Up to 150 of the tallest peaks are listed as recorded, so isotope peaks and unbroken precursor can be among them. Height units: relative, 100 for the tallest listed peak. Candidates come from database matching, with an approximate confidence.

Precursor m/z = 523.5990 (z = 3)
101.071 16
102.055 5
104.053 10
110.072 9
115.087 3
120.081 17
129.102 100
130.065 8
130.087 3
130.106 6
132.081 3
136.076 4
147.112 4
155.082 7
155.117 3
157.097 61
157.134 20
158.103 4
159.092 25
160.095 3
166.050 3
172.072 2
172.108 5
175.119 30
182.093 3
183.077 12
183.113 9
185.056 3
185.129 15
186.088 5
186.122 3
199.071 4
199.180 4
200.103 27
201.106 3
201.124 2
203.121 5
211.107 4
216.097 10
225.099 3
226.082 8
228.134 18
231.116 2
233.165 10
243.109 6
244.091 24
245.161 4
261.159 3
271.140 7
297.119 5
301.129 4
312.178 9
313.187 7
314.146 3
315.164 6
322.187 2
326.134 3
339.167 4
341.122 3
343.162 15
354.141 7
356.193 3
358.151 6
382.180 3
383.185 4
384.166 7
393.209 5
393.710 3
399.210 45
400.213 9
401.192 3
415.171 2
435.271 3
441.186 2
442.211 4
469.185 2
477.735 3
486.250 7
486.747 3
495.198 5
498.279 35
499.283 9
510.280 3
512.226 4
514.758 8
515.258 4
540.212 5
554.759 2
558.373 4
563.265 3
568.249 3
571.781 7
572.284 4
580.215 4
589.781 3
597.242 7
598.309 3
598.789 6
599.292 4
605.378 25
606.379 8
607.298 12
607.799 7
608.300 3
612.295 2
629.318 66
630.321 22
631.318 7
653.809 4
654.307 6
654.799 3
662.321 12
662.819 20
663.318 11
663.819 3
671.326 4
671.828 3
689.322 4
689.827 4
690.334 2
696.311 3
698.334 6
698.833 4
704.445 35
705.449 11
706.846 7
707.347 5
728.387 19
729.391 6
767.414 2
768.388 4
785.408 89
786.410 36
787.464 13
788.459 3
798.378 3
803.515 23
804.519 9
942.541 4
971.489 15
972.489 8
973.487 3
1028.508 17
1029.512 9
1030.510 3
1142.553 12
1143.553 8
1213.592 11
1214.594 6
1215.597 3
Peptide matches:
#1 [+43.0058]-LAQANGWGVMVSHR	high, 99%
Mods: carbamylation on the N-terminus
Molecular formula: C67H105N23O19S
Calculated monoisotopic mass: 1567.7678 Da
Precursor mass error: +4.7 ppm
From protein: Alpha-enolase (ENO1, P06733)
Ion assignments: 129.102 a1; 785.408 y7; 629.318 y5; 157.097 b1; 399.210 y3; 786.410 y7 13C; 498.279 y4; 175.119 y1; 200.103 int. AQ; 159.092 imm. W; 630.321 y5 13C; 662.819 y12-NH3^2; 728.387 y6; 228.134 b2; 1028.508 y9; 101.071 imm. Q; 971.489 y8; 607.298 y11^2; 1142.553 y10; 662.321 y12-H2O^2; 1213.592 y11; 663.318 y12-NH3^2 13C; 104.053 imm. M; 499.283 y4 13C; 1029.512 y9 13C; 110.072 imm. H; 400.213 y3 13C; 312.178 y2; 514.758 y9^2; 972.489 y8 13C; 1143.553 y10 13C; 706.846 y13^2; 607.799 y11^2 13C; 571.781 y10^2; 271.140 int. AQA; 486.250 y8^2; 315.164 y5^2; 698.334 y13-NH3^2; 243.109 int. ANG; 598.789 y11-NH3^2; 1214.594 y11 13C; 729.391 y6 13C; 358.151 int. NGW; 130.106 a1 13C; 172.108 int. AQ-CO; 393.209 y7^2; 707.347 y13^2 13C; 186.088 int. AN; 203.121 int. VM-CO; 515.258 y9^2 13C; 698.833 y13-NH3^2 13C; 158.103 b1 13C; 768.388 y7-NH3; 689.827 b13-NH3^2 13C; 301.129 int. GWG; 671.326 y12^2; 572.284 y10^2 13C; 339.167 b3-NH3; 599.292 y11-NH3^2 13C; 689.322 b13-NH3^2; 477.735 y8-NH3^2; 1030.510 y9 13C2; 382.180 y3-NH3; 663.819 y12-NH3^2 13C2; 563.265 y10-NH3^2; 160.095 imm. W 13C; 225.099 int. SH; 1215.597 y11 13C2; 356.193 b3; 393.710 y7^2 13C; 201.106 int. AQ 13C; 608.300 y11^2 13C2; 671.828 y12^2 13C; 314.146 int. QAN; 973.487 y8 13C2; 172.072 int. NG; 415.171 int. NGWG; 612.295 y5-NH3; 231.116 int. VM; 690.334 b13-NH3^2 13C2

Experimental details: Species of origin: Homo sapiens. Peptides were generated by digestion with trypsin. Tandem mass spectra were obtained by HCD.